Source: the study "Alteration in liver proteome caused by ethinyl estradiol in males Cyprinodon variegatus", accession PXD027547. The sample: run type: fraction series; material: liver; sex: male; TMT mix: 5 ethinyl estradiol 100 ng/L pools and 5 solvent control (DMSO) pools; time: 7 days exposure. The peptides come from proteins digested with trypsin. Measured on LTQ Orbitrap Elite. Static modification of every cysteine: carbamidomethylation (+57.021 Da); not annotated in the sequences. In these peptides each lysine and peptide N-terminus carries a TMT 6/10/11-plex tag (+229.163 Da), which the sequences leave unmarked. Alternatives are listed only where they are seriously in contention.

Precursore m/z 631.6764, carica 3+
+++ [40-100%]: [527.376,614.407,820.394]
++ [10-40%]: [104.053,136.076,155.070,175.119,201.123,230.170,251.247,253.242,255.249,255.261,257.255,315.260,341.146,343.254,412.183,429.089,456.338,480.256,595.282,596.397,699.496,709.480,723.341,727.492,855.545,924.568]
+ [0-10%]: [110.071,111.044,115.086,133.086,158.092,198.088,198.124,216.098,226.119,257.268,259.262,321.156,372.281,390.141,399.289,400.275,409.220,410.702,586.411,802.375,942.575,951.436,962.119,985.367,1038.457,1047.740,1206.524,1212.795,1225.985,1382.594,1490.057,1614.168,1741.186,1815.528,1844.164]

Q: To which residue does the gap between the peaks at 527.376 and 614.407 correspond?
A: Peak-to-peak difference 87.031; matches serine (S), residue mass 87.032.

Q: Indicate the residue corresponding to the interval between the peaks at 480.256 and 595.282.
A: That is a gap of 115.026, so it matches aspartate (D) (residue mass 115.027).

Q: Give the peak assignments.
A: 175.119 [y1+]; 409.220 [y3+]; 480.256 [y4+]; 595.282 [y5+]; 723.341 [y6+]; 820.394 [y7+]; 410.702 [y7++]; 951.436 [y8+]; 1038.457 [y9+]; 343.254 [b1+]; 456.338 [b2+]; 527.376 [b3+]; 614.407 [b4+]; 727.492 [b5+]; 855.545 [b6+]; 942.575 [b7+]; 158.092 [y1-NH3+]; 321.156 [y2-NH3+]; 596.397 [b4-H2O+]; 709.480 [b5-H2O+]; 924.568 [b7-H2O+]; 315.260 [a1+]; 586.411 [a4+]; 699.496 [a5+]; 198.088 [internal QS-H2O]; 198.124 [internal PQ-CO]; 201.123 [internal SL]; 216.098 [internal QS]; 226.119 [internal PQ]; 341.146 [internal PQD]; 412.183 [internal PQDA]; 104.053 [imm M]; 136.076 [imm Y]; 230.170 [tag ion]

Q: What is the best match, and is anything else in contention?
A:
  ILASLQSMPQDAAYR: firm, 99%

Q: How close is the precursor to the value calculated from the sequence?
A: Calculated m/z: 631.6749; error: +2.4 ppm.